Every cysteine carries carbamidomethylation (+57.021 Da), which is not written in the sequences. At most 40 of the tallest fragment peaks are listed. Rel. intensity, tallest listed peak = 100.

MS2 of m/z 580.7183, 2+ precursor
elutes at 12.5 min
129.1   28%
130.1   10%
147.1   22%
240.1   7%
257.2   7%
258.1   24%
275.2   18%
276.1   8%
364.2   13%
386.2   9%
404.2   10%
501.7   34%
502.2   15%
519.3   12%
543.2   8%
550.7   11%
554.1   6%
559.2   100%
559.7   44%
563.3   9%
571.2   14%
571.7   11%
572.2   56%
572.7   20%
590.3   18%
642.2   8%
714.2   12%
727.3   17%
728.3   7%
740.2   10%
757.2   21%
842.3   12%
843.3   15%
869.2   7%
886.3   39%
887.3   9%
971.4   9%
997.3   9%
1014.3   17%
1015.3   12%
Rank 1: (carb)-DCDHADEQK 0.85
PTMs: carbamylation on the N-terminus | Molecular formula: C43H65N15O21S | Precursor error: +1.7 ppm | Explained intensity: 55% | Backbone bonds with an ion: 8 of 8 | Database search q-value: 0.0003 | Source protein: CCHC-type zinc finger nucleic acid binding protein (CNBP, P62633) | Species: Homo sapiens | Measured neutral mass: 1159.422 Da | Order taken from the database: none
Marked peaks:
147.1  y1
275.2  y2
404.2  y3
519.3  y4
590.3  y5
727.3  y6
364.2  y6 2+
842.3  y7
501.7  y8 2+
571.2  b4
642.2  b5
757.2  b6
886.3  b7
1014.3  b8
129.1  y1-H2O
257.2  y2-H2O
258.1  y2-NH3
386.2  y3-H2O
554.1  b4-NH3
869.2  b7-NH3
997.3  b8-NH3
543.2  a4
571.7  precursor-H2O 2+
728.3  y6 M+1
887.3  b7 M+1
1015.3  b8 M+1

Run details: Organism: Homo sapiens. Proteolysis was carried out with trypsin. Mass spectrometer Orbitrap Fusion Lumos, fragmentation HCD. Fragments were measured at unit resolution, so match them within 0.5 m/z.